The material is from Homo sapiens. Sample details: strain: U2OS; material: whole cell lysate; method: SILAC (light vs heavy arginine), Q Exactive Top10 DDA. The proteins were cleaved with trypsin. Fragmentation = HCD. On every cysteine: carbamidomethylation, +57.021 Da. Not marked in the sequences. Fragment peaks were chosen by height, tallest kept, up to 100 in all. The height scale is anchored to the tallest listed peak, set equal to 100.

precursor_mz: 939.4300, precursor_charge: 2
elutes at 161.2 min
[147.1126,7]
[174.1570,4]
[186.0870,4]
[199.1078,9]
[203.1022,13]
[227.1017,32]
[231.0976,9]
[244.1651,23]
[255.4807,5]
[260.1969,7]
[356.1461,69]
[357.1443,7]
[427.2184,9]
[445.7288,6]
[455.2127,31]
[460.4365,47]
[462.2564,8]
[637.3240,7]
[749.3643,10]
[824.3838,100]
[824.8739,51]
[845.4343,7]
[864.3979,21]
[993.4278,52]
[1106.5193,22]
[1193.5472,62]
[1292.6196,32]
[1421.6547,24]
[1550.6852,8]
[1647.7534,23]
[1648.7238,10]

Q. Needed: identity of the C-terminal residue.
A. That is lysine (K).

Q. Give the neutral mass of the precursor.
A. 1876.845 Da, which is the difference m/z − 1.00728 multiplied by 2.

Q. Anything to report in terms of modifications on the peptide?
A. Yes: deamidation on Q13.

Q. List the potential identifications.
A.
1. TEPEEVSIEDSAQ[Deamidated]SDLK (99%)

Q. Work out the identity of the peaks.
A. y1 (147.1126), internal-EP-CO (199.1078), a2 (203.1022), internal-EP (227.1017), b2 (231.0976), y2 (260.1969), internal-EPE (356.1461), internal-PEEV (455.2127), y4 (462.2564), y7 (749.3643), y15²⁺ (824.3838), y8 (864.3979), y9 (993.4278), y10 (1106.5193), y11 (1193.5472), y12 (1292.6196), y13 (1421.6547), y14 (1550.6852), y15 (1647.7534)

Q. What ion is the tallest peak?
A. The signal at m/z 824.3838 is annotated y15²⁺: the last 15 residues (PEEVSIEDSAQSDLK), charge 2+.

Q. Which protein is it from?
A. Gamma-interferon-inducible protein 16 (IFI16, Q16666), residues 562 to 578.

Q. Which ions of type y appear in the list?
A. y1, y2, y4, y7, y8, y9, y10, y11, y12, y13, y14 and y15.

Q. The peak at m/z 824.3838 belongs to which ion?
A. Assignment for m/z 824.3838: y15²⁺, i.e. the last 15 residues (PEEVSIEDSAQSDLK), charge 2+.